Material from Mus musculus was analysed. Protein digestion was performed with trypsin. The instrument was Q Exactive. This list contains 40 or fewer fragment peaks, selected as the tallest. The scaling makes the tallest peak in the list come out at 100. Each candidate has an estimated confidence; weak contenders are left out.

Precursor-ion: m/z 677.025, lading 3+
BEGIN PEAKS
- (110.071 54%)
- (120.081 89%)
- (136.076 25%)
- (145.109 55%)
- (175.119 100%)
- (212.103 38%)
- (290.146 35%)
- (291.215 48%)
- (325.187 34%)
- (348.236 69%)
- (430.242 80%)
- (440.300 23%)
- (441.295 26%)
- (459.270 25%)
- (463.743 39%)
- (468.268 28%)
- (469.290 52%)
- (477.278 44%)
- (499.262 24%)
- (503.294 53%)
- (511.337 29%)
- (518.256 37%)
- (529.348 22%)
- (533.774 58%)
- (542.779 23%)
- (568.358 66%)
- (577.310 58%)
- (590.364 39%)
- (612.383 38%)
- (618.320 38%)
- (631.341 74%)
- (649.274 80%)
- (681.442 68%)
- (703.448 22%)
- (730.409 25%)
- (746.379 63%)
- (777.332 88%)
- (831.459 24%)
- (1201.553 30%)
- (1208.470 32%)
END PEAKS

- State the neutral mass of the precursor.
  It comes to 2028.053 Da, via (m/z − 1.00728) × 3.

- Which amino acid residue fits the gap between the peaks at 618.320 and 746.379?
  The gap comes to 128.059. The residue that fits is glutamine (Q), residue mass 128.059.

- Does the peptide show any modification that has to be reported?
  Yes, the peptide bears an iTRAQ 4-plex tag on the N-terminus.

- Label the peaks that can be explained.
  110.071 (immonium H); 120.081 (immonium F); 145.109 (tag ion); 175.119 (y1); 441.295 (a3); 469.290 (b3); 503.294 (y4); 568.358 (b4); 618.320 (y5); 681.442 (b5); 746.379 (y6); 1201.553 (y11)

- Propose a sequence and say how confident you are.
  1. (itraq4)-PNIVLFSGSSHQDLSQR 99%

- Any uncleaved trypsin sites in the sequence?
  No.